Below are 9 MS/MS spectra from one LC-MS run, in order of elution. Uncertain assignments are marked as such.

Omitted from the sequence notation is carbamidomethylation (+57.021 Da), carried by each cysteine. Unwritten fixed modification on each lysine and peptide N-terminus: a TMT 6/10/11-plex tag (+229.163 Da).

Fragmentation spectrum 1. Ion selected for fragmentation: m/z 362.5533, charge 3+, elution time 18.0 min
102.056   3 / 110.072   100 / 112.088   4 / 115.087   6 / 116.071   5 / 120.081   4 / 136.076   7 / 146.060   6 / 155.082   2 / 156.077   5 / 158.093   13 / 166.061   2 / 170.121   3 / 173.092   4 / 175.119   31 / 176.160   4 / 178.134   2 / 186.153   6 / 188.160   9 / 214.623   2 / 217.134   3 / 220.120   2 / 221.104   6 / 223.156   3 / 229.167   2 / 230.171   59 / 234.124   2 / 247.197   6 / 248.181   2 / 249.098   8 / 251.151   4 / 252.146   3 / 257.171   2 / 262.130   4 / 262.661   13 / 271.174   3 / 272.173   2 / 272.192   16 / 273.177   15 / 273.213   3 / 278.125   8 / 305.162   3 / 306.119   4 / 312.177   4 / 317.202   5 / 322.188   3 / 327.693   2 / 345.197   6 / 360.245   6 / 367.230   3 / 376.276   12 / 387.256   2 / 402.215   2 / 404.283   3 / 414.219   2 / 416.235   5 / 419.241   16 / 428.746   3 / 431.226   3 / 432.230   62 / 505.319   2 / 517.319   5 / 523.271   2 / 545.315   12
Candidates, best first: no confident match

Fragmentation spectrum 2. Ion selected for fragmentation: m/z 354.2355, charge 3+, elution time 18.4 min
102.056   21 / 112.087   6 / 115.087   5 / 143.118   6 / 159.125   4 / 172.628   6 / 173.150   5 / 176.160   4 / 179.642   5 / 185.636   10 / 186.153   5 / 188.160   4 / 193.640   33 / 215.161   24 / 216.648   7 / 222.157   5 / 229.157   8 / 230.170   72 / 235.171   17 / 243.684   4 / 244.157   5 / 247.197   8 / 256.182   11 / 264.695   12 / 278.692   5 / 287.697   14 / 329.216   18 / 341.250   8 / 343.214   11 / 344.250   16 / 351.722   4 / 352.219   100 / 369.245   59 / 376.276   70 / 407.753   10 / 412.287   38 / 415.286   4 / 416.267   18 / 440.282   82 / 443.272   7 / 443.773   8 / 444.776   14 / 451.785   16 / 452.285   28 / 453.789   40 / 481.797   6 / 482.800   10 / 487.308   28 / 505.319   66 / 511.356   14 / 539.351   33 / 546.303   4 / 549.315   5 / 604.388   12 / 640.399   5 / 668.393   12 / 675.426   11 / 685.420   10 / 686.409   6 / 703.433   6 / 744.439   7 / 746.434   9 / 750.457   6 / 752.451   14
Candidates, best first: no reliable match

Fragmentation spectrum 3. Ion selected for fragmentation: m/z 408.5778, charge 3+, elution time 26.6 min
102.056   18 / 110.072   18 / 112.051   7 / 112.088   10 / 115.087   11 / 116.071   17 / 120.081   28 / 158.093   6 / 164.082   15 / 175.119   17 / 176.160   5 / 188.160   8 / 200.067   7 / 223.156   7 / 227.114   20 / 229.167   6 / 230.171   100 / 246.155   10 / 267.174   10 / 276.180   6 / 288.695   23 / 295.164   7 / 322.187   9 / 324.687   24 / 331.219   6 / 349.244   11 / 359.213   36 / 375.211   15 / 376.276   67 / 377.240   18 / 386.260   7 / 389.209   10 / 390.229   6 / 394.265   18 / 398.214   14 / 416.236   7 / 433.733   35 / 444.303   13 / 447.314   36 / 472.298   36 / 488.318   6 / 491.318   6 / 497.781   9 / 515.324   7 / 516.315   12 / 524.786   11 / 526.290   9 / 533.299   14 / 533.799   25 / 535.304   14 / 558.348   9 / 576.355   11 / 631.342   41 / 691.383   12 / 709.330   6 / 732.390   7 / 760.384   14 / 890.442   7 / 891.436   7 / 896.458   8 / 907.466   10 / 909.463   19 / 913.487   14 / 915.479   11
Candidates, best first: none found

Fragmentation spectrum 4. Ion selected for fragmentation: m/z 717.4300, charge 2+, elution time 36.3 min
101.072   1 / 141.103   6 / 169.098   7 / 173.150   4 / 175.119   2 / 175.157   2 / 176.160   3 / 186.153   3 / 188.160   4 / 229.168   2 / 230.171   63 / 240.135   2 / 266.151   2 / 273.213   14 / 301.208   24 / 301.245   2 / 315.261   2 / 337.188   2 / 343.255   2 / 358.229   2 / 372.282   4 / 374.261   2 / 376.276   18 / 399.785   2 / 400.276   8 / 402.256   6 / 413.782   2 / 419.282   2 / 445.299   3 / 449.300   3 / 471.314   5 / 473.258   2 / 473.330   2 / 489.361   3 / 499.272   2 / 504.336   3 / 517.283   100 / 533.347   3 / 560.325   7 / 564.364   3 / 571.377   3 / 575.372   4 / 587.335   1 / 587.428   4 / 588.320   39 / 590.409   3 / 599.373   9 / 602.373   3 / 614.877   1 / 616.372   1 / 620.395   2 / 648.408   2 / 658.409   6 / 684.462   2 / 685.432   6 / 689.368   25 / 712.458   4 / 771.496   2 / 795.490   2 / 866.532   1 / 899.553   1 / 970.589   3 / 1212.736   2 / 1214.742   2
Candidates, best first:
- AVAQLM(+15.99)AQK 90%
Formula: C57[13C]8H114N14[15N]2O17S
Calculated monoisotopic mass: 1432.8478 Da
Precursor error: -1.6 ppm
Peaks accounted for: immonium Q = 101.072, cleaved tag = 230.171, a1 = 273.213, b1 = 301.208, a2 = 372.282, y1 = 376.276, b2 = 400.276, b3 = 471.314, y2 = 504.336, a4 = 571.377, y3 = 575.372, b4 = 599.373, y4-CH4SO = 658.409, a5 = 684.462, parent-CH4SO 2+ = 685.432, b5 = 712.458, y5-CH4SO = 771.496, b6-CH4SO = 795.490, b7-CH4SO = 866.532, y6-CH4SO = 899.553, y7-CH4SO = 970.589

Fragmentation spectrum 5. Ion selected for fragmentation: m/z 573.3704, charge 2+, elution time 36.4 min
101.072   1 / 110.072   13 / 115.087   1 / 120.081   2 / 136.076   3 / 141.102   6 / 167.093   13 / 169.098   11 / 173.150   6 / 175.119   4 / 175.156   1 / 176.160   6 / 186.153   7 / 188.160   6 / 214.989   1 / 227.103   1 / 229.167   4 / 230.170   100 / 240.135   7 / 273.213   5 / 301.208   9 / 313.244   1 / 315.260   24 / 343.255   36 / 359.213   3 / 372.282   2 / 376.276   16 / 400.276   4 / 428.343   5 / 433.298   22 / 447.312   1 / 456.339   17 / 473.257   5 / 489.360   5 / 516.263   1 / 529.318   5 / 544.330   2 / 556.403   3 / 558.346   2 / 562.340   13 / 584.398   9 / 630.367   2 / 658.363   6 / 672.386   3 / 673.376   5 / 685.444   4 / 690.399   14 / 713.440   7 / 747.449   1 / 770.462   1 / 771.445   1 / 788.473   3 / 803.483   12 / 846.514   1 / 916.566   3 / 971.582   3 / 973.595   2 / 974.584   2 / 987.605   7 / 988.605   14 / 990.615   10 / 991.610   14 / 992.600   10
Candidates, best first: no reliable match

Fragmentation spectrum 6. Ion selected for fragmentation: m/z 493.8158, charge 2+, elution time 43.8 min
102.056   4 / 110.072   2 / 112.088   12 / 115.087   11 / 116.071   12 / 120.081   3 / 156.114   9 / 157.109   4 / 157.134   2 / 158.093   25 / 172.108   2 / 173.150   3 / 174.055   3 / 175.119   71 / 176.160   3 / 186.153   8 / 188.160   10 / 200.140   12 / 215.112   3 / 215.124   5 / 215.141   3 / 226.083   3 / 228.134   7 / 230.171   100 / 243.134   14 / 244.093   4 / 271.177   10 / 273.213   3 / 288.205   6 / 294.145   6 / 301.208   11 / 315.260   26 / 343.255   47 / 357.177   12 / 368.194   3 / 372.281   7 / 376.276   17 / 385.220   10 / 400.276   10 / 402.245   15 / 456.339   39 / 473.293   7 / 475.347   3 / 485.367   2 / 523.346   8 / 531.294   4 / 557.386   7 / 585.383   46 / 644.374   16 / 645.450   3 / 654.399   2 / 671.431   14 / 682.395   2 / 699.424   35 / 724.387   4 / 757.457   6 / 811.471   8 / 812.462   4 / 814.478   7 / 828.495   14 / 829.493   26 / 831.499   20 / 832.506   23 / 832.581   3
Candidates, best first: no reliable match

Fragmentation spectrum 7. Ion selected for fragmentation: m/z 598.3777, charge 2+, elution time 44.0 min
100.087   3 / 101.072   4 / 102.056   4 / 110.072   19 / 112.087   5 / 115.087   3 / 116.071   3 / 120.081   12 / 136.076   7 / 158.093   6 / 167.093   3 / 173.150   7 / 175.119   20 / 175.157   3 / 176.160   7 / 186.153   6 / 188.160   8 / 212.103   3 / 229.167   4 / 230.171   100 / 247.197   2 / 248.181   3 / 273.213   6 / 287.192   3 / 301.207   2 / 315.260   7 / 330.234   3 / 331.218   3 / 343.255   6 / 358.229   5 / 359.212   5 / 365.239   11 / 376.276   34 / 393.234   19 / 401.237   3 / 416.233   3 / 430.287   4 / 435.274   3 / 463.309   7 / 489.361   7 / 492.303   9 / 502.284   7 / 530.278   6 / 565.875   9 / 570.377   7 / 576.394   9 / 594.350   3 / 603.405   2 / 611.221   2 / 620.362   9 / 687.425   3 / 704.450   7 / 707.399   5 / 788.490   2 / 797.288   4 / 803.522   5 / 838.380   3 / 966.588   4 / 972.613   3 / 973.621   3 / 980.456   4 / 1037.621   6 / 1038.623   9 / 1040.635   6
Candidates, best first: no confident match

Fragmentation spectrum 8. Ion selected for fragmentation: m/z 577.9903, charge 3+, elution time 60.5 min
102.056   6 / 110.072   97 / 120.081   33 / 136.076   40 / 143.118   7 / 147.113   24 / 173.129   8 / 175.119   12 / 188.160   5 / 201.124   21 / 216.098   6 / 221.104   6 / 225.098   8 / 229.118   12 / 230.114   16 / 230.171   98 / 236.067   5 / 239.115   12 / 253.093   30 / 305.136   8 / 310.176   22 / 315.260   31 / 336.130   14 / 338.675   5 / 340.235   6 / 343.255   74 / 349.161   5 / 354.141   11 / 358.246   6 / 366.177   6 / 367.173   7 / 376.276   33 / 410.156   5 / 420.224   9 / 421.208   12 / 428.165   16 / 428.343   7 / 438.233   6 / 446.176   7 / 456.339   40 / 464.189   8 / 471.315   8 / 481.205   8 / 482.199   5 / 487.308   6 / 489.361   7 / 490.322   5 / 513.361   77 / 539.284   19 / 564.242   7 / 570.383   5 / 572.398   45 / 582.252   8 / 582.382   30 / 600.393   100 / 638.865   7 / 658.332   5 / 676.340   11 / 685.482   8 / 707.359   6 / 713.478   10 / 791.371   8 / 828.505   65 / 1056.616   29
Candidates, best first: no peptide assigned

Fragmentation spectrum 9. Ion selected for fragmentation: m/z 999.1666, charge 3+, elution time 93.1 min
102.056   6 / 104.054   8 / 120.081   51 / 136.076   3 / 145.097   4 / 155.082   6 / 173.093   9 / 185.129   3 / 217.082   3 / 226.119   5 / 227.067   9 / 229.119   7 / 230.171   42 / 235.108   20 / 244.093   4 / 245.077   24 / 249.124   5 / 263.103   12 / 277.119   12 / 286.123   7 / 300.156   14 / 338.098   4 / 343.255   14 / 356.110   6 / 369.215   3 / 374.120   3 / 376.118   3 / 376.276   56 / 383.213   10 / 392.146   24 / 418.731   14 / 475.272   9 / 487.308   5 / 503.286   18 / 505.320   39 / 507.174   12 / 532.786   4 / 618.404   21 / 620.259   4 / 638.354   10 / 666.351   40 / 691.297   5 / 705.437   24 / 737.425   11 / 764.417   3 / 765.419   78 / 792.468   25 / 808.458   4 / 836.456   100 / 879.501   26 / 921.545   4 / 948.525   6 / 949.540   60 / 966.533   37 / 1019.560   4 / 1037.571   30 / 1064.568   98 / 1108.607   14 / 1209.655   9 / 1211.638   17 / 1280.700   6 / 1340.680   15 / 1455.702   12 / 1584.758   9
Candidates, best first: unidentified

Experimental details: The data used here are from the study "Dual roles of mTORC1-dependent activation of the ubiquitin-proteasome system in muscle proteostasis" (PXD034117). Sample organism: Mus musculus. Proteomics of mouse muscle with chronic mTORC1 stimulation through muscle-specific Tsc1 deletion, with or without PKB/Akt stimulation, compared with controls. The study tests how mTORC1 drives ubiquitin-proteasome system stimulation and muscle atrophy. The sample: material: skeletal muscle. The proteins underwent trypsin digestion. Recorded on Q Exactive HF.